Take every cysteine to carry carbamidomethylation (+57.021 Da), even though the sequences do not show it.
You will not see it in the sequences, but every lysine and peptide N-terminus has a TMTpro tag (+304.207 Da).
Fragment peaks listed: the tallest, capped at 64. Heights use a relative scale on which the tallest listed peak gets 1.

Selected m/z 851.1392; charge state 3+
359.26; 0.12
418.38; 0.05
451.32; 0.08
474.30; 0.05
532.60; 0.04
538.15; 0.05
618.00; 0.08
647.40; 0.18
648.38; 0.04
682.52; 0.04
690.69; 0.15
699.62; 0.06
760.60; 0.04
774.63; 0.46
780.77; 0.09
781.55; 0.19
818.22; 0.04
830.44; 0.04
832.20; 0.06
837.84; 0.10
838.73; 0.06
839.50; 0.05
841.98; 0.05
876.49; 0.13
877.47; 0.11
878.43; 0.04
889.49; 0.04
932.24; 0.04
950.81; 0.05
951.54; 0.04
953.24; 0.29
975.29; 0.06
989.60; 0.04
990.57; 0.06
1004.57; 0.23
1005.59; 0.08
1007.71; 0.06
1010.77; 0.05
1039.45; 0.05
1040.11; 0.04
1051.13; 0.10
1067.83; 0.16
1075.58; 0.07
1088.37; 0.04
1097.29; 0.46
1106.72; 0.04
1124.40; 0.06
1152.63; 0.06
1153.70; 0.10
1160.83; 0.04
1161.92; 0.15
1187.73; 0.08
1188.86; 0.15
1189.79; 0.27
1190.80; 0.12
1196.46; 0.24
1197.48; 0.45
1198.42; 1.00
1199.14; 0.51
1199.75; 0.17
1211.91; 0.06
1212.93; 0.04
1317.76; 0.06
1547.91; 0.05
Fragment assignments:
y3 359.26
y4 474.30
y7 1106.72
y8(2+) 618.00
y9(2+) 682.52
y11 1547.91
y11(2+) 774.63
y12(2+) 832.20
y14(2+) 953.24
y15(2+) 1010.77
y16(2+) 1067.83
b1 418.38
b3 647.40
b4 760.60
b5 889.49
b6 1004.57
b7 1075.58
b8 1188.86
b9 1317.76
b12(2+) 975.29
b14(2+) 1097.29
b15(2+) 1153.70
b3 iso1 648.38
b6 iso1 1005.59
Matches:
1. LNDLEDALQ(deam)QAKEDLAR 90%
2. LNDLEDALQQ(deam)AKEDLAR 5%
Monoisotopic mass: 2550.3786 Da | Precursor error: +6.7 ppm | Backbone bonds with an ion: 14 of 16 | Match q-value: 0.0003 | Protein: Keratin, type II cytoskeletal 1 (KRT1, P04264) | Protein's organism: Homo sapiens | Stretches of unproven order: A11-K12, A16-R17

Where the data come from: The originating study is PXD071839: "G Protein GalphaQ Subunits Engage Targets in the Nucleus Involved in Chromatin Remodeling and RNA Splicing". Species: Homo sapiens. Sample conditions: strain: HEK293A; material: cells; extract: streptavidin pulldown of biotinylated proteins; multiplexed conditions: Galphaq(Q209L)-TurboID, Galphaq(wild type)-TurboID, TurboID-CaaX control. Protease used: trypsin. Spectra were recorded on Orbitrap Fusion using CID fragmentation. Fragment m/z values are accurate only to about 0.5.